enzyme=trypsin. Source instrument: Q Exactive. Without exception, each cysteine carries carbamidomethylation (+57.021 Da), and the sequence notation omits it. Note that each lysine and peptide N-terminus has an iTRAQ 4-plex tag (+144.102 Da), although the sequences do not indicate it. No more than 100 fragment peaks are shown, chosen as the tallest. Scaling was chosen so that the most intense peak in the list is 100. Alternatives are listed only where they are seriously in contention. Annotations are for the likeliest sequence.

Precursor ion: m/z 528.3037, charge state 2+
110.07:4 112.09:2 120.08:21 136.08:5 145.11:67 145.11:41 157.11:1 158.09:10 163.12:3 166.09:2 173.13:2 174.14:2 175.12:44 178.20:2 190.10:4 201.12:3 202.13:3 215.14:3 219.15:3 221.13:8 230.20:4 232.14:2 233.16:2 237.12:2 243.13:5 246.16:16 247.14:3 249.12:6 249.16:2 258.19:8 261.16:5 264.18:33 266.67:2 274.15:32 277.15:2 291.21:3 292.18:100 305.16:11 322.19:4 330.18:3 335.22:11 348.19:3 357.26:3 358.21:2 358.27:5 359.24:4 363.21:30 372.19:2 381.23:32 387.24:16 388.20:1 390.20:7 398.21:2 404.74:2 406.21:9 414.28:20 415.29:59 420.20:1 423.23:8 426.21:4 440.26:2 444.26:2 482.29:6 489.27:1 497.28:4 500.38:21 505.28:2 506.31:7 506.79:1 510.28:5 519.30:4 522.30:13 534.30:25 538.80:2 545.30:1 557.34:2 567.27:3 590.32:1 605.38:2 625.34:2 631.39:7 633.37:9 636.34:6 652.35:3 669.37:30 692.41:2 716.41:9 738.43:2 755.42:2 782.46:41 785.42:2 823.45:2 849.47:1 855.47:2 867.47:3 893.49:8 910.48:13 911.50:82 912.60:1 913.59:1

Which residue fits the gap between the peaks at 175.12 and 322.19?
That is a gap of 147.07, so it matches phenylalanine (F) (residue mass 147.07).

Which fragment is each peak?
y1 +R at 175.12, y2 +F at 322.19, y3 +T at 423.23, y4 +V at 522.30, y5 +F at 669.37, y6 +I at 782.46, b1 +E at 274.15, b2 +I at 387.24, b3 +F at 534.30, b4 +V at 633.37, y1-H2O at 157.11, y1-NH3 at 158.09, y2-NH3 at 305.16, y3-NH3 at 406.21, y4-NH3 at 505.28, y5-NH3 at 652.35, b5-H2O at 716.41, a1 at 246.16, a2 at 359.24, a3 at 506.31, a4 at 605.38, parent-H2O++ at 519.30, int(FVT-H2O) at 330.18, int(FVT) at 348.19, Imm-R-NH3 at 112.09, Imm-F at 120.08, whole tag at 145.11

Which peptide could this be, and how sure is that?
EIFVTFR
Chance of being right: 0.99
Close rivals: none found